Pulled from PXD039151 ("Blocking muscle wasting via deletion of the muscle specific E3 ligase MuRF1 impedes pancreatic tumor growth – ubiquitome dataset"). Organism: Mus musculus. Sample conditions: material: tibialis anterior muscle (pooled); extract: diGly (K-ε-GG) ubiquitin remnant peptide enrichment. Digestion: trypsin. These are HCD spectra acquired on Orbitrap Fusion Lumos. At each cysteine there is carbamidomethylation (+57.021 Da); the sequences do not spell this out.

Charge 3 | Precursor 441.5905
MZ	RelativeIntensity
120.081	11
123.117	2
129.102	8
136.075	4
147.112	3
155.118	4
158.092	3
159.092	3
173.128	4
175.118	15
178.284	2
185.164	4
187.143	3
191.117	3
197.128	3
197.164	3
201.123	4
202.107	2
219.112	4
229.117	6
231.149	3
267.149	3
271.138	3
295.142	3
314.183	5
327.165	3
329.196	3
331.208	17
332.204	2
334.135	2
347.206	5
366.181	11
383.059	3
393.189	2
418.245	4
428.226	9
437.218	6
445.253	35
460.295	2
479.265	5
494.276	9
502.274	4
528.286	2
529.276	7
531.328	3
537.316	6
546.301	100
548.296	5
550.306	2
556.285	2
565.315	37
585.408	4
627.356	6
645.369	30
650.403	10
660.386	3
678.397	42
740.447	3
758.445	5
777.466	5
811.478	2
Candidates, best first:
  KAFFALVTNGVR | 0.99
Intensity explained: 83% | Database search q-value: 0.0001 | Neutral mass: 1321.750 Da | Order not shown by the fragments: K1-F3, G10-V11
Peak assignments: immonium F 120.081; y1-NH3 158.092; internal-VT-CO 173.128; y1 175.118; internal-AF-CO 191.117; internal-VT 201.123; internal-AF 219.112; internal-FF-CO 267.149; internal-NGV 271.138; internal-FF 295.142; y3-NH3 314.183; b3-H2O 329.196; y3 331.208; b3 347.206; internal-AFF 366.181; y4-NH3 428.226; internal-AFFA 437.218; y4 445.253; internal-FFAL 479.265; b4 494.276; y5-H2O 528.286; y5-NH3 529.276; a5 537.316; y5 546.301; b5-NH3 548.296; b5 565.315; y6-H2O 627.356; y6 645.369; a6 650.403; b6-H2O 660.386; b6 678.397; y7-H2O 740.447; y7 758.445; b7 777.466; y8-H2O 811.478